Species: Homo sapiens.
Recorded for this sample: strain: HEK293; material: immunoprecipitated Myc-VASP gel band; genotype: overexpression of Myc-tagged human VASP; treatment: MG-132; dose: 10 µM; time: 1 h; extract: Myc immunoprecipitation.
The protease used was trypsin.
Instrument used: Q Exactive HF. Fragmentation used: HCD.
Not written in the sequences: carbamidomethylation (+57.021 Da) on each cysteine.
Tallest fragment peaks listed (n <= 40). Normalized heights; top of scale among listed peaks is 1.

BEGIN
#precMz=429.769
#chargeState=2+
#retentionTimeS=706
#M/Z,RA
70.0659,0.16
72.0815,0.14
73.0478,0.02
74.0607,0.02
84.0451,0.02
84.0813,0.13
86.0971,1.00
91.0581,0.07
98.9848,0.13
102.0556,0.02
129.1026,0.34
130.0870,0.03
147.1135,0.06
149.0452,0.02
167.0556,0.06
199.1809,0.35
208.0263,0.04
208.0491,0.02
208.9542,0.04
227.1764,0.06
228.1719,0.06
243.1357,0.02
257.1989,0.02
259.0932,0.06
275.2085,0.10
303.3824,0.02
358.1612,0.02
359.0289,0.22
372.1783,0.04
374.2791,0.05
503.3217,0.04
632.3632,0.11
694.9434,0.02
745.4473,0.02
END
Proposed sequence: LLEEVKK
Chance of being right: 0.99
Chemical formula: C39H71N9O12; Calculated mass: 857.5222 Da; Backbone bonds with an ion: 6 of 6; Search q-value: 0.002; Observed mass: 857.523 Da; Termini: one end was not made by the enzyme; Residues the ladder does not order: none
Fragment matches:
72.0815: imm(V)
84.0451: imm(E-18)
84.0813: imm(K-17)
86.0971: imm(L/I)
102.0556: imm(E)
129.1026: y1-18
130.0870: y1-17
147.1135: y1
199.1809: a2
227.1764: b2
228.1719: int VK
243.1357: int LE
257.1989: y2-18
259.0932: int EE
275.2085: y2
358.1612: int EEV
372.1783: int LEE
374.2791: y3
503.3217: y4
632.3632: y5
745.4473: y6